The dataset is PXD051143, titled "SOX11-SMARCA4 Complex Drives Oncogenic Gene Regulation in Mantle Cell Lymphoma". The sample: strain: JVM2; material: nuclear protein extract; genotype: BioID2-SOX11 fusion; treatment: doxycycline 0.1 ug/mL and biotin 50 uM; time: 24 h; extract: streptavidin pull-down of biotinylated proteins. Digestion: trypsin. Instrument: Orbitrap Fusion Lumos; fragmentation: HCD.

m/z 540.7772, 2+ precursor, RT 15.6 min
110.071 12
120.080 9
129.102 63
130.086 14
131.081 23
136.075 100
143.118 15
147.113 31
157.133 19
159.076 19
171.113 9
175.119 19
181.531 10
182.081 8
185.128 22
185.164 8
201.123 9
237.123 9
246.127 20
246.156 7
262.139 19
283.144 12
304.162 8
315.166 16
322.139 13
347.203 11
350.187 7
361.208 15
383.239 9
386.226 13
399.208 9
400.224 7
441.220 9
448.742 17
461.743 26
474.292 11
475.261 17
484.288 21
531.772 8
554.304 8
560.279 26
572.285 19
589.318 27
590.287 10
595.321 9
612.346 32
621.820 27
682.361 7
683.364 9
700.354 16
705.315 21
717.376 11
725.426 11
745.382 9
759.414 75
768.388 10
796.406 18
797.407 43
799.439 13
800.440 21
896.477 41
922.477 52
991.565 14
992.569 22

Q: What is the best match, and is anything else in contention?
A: SAYFQTHVK, 99%

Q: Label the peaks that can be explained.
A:
- 110.071: imm H
- 120.080: imm F
- 129.102: y1-H2O
- 130.086: y1-NH3
- 131.081: a2
- 136.075: imm Y
- 147.113: y1
- 159.076: b2
- 322.139: b3
- 383.239: y3
- 461.743: y7^2
- 484.288: y4
- 531.772: precursor-H2O^2
- 595.321: y5-NH3
- 612.346: y5
- 759.414: y6
- 922.477: y7
Probably mixed in: ALVNQLHER/2 at m/z 540.30, with y1 175.119, b2 185.128, y2 304.162, y3 441.220, y4 554.304, y5 682.361, y6 796.406